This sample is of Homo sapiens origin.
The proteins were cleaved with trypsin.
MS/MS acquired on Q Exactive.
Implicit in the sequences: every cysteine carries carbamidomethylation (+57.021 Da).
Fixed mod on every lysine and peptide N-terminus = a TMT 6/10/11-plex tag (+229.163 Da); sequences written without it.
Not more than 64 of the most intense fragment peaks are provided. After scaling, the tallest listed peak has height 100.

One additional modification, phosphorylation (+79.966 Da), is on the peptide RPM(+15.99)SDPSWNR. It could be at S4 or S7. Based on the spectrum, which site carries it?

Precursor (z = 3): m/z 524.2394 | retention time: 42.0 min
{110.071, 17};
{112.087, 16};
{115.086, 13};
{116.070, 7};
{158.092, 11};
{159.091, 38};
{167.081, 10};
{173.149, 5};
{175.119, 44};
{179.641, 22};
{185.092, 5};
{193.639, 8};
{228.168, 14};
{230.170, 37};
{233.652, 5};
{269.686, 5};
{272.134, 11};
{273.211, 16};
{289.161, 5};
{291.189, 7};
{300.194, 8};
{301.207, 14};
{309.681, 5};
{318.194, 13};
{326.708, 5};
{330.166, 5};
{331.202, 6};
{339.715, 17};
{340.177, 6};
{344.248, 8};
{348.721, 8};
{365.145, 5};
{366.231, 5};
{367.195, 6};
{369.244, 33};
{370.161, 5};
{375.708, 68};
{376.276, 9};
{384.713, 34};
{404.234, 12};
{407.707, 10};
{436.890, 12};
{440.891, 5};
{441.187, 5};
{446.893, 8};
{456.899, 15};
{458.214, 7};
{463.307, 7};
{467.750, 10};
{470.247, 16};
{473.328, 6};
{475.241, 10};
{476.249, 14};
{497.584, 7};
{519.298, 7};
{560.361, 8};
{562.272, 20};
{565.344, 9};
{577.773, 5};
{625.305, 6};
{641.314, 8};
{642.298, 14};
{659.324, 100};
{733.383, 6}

S4 is the modified position, so the peptide reads RPM(+15.99)S(+79.97)DPSWNR. Supporting ion data: y5^2+ at 330.166, y4 at 562.272 and y5 at 659.324. Fit: S4, not S7.

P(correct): 99%
Assigned peaks:
  659.324 y5
  175.119 y1
  159.091 imm(W)
  230.170 intact tag
  562.272 y4
  112.087 imm(R-NH3)
  642.298 y5-NH3
  272.134 y2-NH3
  158.092 y1-NH3
  407.707 b5-H3PO4^2+
  475.241 y3
  641.314 y5-H2O
  193.639 b1^2+
  458.214 y3-NH3
  330.166 y5^2+
  289.161 y2
  233.652 b2-NH3^2+